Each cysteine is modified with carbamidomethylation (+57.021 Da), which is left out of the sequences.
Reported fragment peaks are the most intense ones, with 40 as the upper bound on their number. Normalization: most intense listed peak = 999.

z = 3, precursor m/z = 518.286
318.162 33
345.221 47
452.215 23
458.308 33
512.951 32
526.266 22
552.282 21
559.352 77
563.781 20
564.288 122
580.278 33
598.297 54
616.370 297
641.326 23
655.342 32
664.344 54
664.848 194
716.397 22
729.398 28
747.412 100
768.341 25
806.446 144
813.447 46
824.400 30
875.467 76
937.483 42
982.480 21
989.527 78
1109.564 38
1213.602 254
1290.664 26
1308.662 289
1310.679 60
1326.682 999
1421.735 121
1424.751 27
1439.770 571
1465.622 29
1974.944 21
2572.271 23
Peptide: LLISHNQMGTIIGR [99%]
Calculated mass: 1551.8555 Da
Bonds covered: 10 of 13
Organism: Periconia digitata
Observed mass: 1551.836 Da
Fragment matches: y3 345.221, y4 458.308, y5 559.352, y6 616.370, y7 747.412, y8 875.467, y10++ 563.781, y11 1213.602, y12 1326.682, y13 1439.770, b7 806.446, b8 937.483, y7-H2O 729.398, y11-H2O++ 598.297, y12-H2O 1308.662

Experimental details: The sample is from Periconia digitata. Conditions of this sample: strain: Y3 (CNCM I-4278); material: mycelium. The proteins were cleaved with trypsin. The instrument was timsTOF Pro.